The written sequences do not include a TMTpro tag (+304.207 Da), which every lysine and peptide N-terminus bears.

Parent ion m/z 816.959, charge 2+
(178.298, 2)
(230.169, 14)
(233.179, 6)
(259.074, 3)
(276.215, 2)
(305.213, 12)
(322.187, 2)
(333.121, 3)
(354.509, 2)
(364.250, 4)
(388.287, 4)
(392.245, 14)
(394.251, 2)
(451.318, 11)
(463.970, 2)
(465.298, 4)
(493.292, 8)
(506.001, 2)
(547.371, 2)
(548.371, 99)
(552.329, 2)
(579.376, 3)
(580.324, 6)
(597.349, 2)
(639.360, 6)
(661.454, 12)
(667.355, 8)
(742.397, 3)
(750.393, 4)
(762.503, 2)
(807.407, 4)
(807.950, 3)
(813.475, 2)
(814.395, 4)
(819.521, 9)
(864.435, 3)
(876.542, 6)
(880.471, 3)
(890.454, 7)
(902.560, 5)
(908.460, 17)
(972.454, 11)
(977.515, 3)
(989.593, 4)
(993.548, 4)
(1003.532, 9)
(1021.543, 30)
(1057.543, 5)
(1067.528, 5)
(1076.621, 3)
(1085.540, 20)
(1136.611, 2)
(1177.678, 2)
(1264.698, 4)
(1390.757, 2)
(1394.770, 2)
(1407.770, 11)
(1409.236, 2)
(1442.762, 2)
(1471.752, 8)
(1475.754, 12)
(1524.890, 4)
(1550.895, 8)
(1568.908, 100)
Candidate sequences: {"STSSM[Oxidation]GTLPK": "near certain"}
PTMs: oxidation on M5 | Formula: C57[13C]14H123N13[15N]4O23S | Matched intensity: 55% | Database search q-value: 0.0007 | Protein: Hydroxymethylglutaryl-CoA lyase, mitochondrial (Hmgcl, P38060) | Measured neutral mass: 1631.903 Da | Cleavage: one end was not made by the enzyme | Order taken from the database: none
Matched peaks:
- intact tag, 305.213
- a1, 364.250
- b1, 392.245
- y1, 451.318
- a2, 465.298
- b2, 493.292
- y2, 548.371
- a3, 552.329
- b3, 580.324
- a4, 639.360
- y3, 661.454
- b4, 667.355
- b5-CH4SO, 750.393
- y4, 762.503
- parent-H2O++, 807.950
- b5, 814.395
- y5, 819.521
- y6-CH4SO, 902.560
- b7-CH4SO, 908.460
- b7, 972.454
- y7-CH4SO, 989.593
- b8-CH4SO, 1021.543
- a8, 1057.543
- b8-H2O, 1067.528
- y8-CH4SO, 1076.621
- b8, 1085.540

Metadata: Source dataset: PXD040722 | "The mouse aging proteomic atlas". This one is from Mus musculus. Recorded for this sample: strain: C57BL/6J; genotype: wild type; mixed in run: ages 6, 15, 24 and 30 months. Digest: trypsin. The mass spectrometer used for acquisition was Orbitrap Fusion Lumos.